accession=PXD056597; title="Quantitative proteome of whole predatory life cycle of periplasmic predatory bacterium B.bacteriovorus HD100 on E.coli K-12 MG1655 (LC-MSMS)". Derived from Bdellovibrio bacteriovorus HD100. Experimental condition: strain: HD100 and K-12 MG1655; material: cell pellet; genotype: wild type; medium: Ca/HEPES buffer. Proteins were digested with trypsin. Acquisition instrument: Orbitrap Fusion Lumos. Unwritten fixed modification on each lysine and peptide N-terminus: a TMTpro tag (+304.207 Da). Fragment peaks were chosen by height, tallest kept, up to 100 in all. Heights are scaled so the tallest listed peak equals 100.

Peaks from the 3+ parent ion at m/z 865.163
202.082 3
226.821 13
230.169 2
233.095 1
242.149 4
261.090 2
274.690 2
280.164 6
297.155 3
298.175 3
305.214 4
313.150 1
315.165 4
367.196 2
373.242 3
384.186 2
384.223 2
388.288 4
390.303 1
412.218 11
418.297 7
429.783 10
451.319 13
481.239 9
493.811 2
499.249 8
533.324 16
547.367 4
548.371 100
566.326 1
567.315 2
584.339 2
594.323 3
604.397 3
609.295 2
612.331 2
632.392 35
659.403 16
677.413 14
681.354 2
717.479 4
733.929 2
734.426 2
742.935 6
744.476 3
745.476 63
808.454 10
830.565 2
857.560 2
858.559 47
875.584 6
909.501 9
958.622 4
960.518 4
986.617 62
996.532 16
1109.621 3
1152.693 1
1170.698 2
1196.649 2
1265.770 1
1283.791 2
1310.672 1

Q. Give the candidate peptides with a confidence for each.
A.
* IDVIIQPSLNSLSTMEPK: secure, 99%

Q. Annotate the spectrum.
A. y1 +K 451.32; y2 +P 548.37; y2 2+ 274.69; y3 +E 677.41; y4 +M 808.45; y5 +T 909.50; y6 +S 996.53; y7 +L 1109.62; y8 +S 1196.65; b1 +I 418.30; b2 +D 533.32; b3 +V 632.39; b4 +I 745.48; b5 +I 858.56; b6 +Q 986.62; b8 +PS 1170.70; b9 +L 1283.79; y3-H2O 659.40; b8-H2O 1152.69; b9-H2O 1265.77; a1 390.30; a3 604.40; a4 717.48; a5 830.57; a6 958.62; internal-NS 202.08; internal-TM 233.10; internal-IQ 242.15; internal-ME 261.09; internal-PSL-H2O 280.16; internal-SLN-H2O 297.16; internal-PSL 298.18; internal-QPS 313.15; internal-SLN 315.17; internal-PSLN 412.22; internal-PSLNS 499.25; internal-PSLNSL 612.33; cleaved tag 305.21

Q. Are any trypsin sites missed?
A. None present.

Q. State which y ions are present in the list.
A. y1, y2, y3, y4, y5, y6, y7 and y8.

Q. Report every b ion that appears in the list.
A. b1, b2, b3, b4, b5, b6, b8 and b9.

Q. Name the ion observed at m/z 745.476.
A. You are looking at b4 at m/z 745.476, which corresponds to the first 4 residues (IDVI), charge 1+.